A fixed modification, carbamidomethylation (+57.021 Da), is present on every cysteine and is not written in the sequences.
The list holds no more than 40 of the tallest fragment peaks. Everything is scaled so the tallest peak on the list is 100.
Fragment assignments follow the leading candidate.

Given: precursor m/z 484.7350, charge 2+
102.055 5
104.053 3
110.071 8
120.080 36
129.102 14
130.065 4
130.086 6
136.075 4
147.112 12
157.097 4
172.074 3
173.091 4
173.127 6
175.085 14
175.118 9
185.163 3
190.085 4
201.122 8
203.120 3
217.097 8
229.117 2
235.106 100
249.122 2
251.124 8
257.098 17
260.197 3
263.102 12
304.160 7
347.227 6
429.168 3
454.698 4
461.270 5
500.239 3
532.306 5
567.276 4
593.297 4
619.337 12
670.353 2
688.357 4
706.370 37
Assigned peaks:
m/z 147.112: y1 +K
m/z 260.197: y2 +L
m/z 347.227: y3 +S
m/z 461.270: y4 +N
m/z 532.306: y5 +A
m/z 619.337: y6 +S
m/z 706.370: y7 +S
m/z 263.102: b2 +DF
m/z 129.102: y1-H2O
m/z 130.086: y1-NH3
m/z 688.357: y7-H2O
m/z 235.106: a2
m/z 173.127: internal SL-CO
m/z 201.122: internal SL
m/z 120.080: imm. F
Peptide candidates: {"DFSSANSLK": "very likely"}
Formula: C41H65N11O16 | Calculated monoisotopic mass: 967.4611 Da | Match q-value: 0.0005 | From protein: Complement component C8 beta chain (c8b, A0A1S3R506) | Residues: 1129-1137 | Species: Salmo salar

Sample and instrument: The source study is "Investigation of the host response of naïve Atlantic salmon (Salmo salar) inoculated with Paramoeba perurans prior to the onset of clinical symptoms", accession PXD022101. Taxon: Salmo salar. The sample: material: blood serum. Digestion of the proteins employed trypsin. Which instrument and fragmentation? Q Exactive and HCD.